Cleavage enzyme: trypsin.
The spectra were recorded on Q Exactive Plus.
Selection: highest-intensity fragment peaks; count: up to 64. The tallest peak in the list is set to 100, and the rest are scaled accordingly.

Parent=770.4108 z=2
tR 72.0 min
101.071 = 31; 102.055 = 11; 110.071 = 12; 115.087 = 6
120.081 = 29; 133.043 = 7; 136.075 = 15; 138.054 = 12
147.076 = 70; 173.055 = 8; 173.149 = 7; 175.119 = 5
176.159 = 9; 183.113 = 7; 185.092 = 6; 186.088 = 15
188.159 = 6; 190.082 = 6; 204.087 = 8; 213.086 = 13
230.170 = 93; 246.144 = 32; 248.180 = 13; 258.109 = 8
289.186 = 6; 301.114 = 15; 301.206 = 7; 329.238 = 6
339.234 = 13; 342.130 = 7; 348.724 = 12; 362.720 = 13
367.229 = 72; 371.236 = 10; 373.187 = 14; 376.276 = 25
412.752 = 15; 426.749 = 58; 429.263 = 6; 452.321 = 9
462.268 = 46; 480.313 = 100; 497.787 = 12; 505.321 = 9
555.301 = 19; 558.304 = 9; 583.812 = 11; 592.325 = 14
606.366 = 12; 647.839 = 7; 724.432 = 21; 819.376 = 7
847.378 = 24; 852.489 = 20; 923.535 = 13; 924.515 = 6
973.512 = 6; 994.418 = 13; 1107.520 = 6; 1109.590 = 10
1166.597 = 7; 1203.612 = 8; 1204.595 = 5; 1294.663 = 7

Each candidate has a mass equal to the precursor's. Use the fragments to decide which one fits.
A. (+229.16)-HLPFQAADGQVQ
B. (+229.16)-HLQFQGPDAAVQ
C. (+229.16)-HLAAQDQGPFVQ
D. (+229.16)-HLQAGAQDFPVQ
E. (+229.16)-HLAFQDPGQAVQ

A; (+229.16)-HLPFQAADGQVQ. b and y ions matched to peaks: 14 for A, 6 for B, 6 for C, 6 for D and 6 for E.

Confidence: 99%
Matched peaks:
- imm(Q), 101.071
- imm(H), 110.071
- imm(F), 120.081
- y1, 147.076
- int. DG, 173.055
- int. GQ, 186.088
- tag ion, 230.170
- y2, 246.144
- int. AAD, 258.109
- int. DGQ, 301.114
- a1, 339.234
- b1, 367.229
- int. PFQ, 373.187
- a2, 452.321
- b6^2+, 462.268
- b2, 480.313
- b7^2+, 497.787
- b8^2+, 555.301
- b9^2+, 583.812
- b10^2+, 647.839
- b4, 724.432
- b5, 852.489
- b6, 923.535
- b8, 1109.590
- b10, 1294.663